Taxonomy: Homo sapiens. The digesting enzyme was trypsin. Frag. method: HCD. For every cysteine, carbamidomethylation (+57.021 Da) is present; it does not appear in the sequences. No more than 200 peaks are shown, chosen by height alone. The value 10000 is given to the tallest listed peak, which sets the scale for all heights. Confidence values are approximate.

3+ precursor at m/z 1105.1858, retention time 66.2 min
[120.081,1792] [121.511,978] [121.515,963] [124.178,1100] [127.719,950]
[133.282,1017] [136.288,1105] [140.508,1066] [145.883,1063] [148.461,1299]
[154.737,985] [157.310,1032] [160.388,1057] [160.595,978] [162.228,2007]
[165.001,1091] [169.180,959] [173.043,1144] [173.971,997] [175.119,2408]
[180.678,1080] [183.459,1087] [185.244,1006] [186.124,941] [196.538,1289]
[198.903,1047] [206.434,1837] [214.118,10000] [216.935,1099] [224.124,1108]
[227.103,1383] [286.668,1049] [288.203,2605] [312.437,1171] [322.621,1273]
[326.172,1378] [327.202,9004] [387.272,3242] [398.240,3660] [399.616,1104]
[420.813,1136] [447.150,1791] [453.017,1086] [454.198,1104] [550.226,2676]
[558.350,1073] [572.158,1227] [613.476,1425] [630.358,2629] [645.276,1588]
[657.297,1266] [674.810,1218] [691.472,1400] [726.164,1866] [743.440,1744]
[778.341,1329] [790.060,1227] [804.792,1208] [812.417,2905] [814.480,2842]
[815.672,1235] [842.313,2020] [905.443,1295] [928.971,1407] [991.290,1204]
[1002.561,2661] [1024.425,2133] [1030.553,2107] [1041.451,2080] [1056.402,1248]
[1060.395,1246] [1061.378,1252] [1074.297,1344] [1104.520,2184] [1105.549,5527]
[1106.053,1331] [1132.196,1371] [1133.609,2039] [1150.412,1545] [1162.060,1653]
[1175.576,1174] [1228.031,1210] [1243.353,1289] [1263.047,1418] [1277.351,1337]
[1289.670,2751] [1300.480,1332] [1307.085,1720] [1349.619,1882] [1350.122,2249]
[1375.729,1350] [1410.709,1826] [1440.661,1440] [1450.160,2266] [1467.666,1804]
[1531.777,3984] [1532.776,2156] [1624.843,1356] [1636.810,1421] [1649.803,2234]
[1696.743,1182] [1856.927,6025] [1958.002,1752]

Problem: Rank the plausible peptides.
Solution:
1) [Carbamyl]-AVLASMDNENMHTPDIGGQGTTSEAIQDVIR, 0.99

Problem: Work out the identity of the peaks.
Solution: 175.119 [y1+ +R]; 288.203 [y2+ +I]; 387.272 [y3+ +V]; 630.358 [y5+ +QD]; 743.440 [y6+ +I]; 814.480 [y7+ +A]; 1030.553 [y9+ +SE]; 1289.670 [y12+ +GTT]; 1531.777 [y15+ +GGQ]; 1856.927 [y18+ +PDI]; 928.971 [y18++]; 1349.619 [y25++]; 214.118 [b2+ +[Carbamyl]-AV]; 327.202 [b3+ +L]; 398.240 [b4+ +A]; 1041.451 [b20++]; 1162.060 [y22-NH3++]; 186.124 [a2+]; 326.172 [internal PDI]; 1350.122 [y25++ 13C]; 1532.776 [y15+ 13C]

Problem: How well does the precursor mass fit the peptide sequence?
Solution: From the calculated m/z, 1105.1856, an error of +0.2 ppm follows.

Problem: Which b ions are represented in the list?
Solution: b2, b3, b4 and b20.

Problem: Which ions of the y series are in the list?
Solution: y1, y2, y3, y5, y6, y7, y9, y12, y15, y18 and y25.

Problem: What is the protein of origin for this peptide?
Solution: Isocitrate dehydrogenase [NAD] subunit gamma, mitochondrial (IDH3G, P51553), residues 351 to 381.